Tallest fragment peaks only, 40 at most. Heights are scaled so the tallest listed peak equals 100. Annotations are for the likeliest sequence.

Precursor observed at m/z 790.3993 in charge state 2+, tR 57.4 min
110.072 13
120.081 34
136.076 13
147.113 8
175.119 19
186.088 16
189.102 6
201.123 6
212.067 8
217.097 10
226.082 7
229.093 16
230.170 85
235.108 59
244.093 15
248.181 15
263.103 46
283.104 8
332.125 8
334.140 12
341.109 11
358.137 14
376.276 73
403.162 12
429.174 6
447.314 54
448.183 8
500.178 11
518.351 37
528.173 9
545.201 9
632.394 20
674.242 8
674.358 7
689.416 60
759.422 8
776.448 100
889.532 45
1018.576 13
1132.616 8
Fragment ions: 120.081 immonium F, 186.088 int. AN, 201.123 int. LS, 226.082 int. NE-H2O, 229.093 int. NN, 230.170 whole tag, 235.108 a2, 244.093 int. NE, 263.103 b2, 334.140 b3, 358.137 int. NNE, 376.276 y1, 429.174 int. ANNE, 447.314 y2, 448.183 b4, 518.351 y3, 545.201 b5-NH3, 632.394 y4, 674.242 b6-NH3, 689.416 y5, 759.422 y6-NH3, 776.448 y6, 889.532 y7, 1018.576 y8, 1132.616 y9
Ranking: {"DFANNELSGNAAK[TMT6plex]": "99%"}
Modified residues: a TMT 6/10/11-plex tag on K13
Molecular formula: C64[13C]4H107N18[15N]O24
Precursor error: -0.0 ppm
Matched intensity: 83%
Bond coverage: 11 of 12
Protein match: Short-chain specific acyl-CoA dehydrogenase, mitochondrial (Arc42, Q9VDT1)
Protein positions: 40-52

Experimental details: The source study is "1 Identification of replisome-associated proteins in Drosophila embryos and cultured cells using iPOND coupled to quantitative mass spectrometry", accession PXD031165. This one is from Drosophila melanogaster. The sample: extract: iPOND streptavidin pull-down of EdU-labelled nascent chromatin; multiplexed conditions: EdU pulse and thymidine chase replicates. Digest: trypsin. Fragmentation was done with HCD.